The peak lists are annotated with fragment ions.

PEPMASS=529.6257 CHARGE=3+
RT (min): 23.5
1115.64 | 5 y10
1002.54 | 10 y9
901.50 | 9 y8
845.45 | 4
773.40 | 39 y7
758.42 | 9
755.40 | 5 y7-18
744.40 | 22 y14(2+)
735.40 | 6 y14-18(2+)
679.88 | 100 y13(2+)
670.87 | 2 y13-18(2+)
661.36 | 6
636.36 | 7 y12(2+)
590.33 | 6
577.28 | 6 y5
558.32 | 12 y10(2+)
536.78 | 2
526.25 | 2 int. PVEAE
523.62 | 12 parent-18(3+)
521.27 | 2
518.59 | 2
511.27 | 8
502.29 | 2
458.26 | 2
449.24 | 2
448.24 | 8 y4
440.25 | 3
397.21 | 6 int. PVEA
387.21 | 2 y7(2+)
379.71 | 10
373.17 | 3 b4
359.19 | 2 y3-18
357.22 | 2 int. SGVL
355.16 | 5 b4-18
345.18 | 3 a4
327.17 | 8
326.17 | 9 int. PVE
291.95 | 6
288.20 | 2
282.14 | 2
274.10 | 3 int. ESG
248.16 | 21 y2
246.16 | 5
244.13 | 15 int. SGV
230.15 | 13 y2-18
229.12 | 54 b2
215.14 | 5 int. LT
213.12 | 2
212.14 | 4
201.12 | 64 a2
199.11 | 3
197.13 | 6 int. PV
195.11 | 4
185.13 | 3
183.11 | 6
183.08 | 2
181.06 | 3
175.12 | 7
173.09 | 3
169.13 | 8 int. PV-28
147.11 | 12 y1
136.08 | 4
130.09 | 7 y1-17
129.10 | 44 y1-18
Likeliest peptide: VESGVLTKPVEAETK
Posterior probability: 0.99
Alternatives: none close
Mods: none
Calculated mass: 1585.8563 Da
Matched intensity: 81%
Residues the ladder does not order: P9-V10, A12-E13

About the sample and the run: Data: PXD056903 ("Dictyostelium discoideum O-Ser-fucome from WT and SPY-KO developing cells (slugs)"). Species of origin: Dictyostelium discoideum. O-fucosylated proteins of Dictyostelium discoideum slugs were captured by immunoprecipitation with anti-O-Ser-fucose antibodies. Wild-type AX3 was compared with a spy knockout lacking the O-fucosyltransferase, using three biological replicates with three technical replicates each. Sample details: strain: AX3; genotype: wild type; treatment: immunoprecipitation with anti-O-Ser-fucose antibody; extract: anti-FOS immunoprecipitate. Enzyme: trypsin. Fragmentation: HCD; instrument: Q Exactive Plus.